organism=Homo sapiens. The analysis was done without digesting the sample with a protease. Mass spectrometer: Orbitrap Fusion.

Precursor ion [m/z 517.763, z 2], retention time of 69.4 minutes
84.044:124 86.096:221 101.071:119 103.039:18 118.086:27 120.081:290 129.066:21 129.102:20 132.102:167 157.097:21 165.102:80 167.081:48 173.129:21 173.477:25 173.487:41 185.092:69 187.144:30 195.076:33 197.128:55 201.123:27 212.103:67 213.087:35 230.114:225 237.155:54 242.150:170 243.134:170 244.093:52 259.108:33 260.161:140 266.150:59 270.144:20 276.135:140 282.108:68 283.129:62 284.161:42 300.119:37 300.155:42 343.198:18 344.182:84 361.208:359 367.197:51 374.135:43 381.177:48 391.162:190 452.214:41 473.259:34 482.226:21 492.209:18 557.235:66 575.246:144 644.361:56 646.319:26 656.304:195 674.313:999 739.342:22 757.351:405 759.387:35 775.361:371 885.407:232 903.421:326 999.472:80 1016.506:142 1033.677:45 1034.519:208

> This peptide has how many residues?
The peptide is 9 residues long.

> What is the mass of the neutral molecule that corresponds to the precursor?
From (m/z − 1.00728) × 2 we get 1033.511 Da.

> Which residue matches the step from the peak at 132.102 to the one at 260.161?
The spacing comes out at 128.059. That corresponds to glutamine (Q), residue mass 128.059.

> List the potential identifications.
  FQDPSVTQL: 0.99

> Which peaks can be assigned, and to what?
132.102 y1, 260.161 y2, 361.208 y3, 644.361 y6, 759.387 y7, 276.135 b2, 391.162 b3, 575.246 b5, 674.313 b6, 775.361 b7, 903.421 b8, 242.150 y2-18, 243.134 y2-17, 343.198 y3-18, 344.182 y3-17, 259.108 b2-17, 374.135 b3-17, 557.235 b5-18, 656.304 b6-18, 757.351 b7-18, 885.407 b8-18, 646.319 a6, 1034.519 precursor, 157.097 int. PS-28, 167.081 int. PS-18, 173.129 int. VT-28, 185.092 int. PS, 201.123 int. VT, 212.103 int. TQ-18, 213.087 int. DP, 230.114 int. TQ, 244.093 int. QD, 266.150 int. PSV-18, 282.108 int. DPS-18, 284.161 int. PSV, 300.119 int. DPS, 84.044 immonium Q-17, 86.096 immonium L/I, 101.071 immonium Q, 120.081 immonium F

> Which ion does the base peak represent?
The peak at m/z 674.313 is b6: the first 6 residues (FQDPSV), charge 1+.

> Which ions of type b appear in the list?
b2, b3, b5, b6, b7 and b8.

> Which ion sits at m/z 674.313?
For m/z 674.313, the assignment is b6: the first 6 residues (FQDPSV), charge 1+.